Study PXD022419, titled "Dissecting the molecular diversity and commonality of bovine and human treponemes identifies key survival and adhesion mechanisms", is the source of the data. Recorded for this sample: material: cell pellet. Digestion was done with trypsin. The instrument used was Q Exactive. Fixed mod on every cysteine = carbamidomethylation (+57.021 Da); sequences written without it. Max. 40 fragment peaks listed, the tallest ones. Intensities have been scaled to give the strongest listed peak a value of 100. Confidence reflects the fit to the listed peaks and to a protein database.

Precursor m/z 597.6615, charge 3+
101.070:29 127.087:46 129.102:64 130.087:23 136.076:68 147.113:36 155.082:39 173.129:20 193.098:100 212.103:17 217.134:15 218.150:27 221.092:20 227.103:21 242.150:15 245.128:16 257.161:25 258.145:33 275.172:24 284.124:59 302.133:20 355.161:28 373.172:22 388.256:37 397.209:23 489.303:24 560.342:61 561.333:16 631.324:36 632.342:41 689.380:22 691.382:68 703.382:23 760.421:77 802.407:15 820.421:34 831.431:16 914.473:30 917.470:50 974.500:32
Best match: KSTPFAAQTVAETAIQK
P(correct): 99%
PTMs: none
Elemental formula: C79H131N21O26
Precursor mass error: +2.9 ppm
Intensity explained: 48%
Bonds covered: 9 of 16
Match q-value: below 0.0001
Observed mass: 1789.963 Da
Interpreted peaks: y7 = 760.421; y1-H2O = 129.102; y5 = 560.342; internal AET-H2O = 284.124; b6 = 632.342; y3 = 388.256; y1 = 147.113; y2-NH3 = 258.145; b9-H2O = 914.473; immonium Q = 101.070; y2-H2O = 257.161; y2 = 275.172; b7 = 703.382; y1-NH3 = 130.087; b4-NH3 = 397.209; y6 = 689.380; internal AETA = 373.172; internal AET = 302.133; b8 = 831.431
Looks chimeric with: GYGPEMATGLAK, charge 2, m/z 597.80; its peaks: y2 = 218.150; b2 = 221.092; y5 = 489.303; y7 = 691.382; y8 = 820.421; y10 = 974.500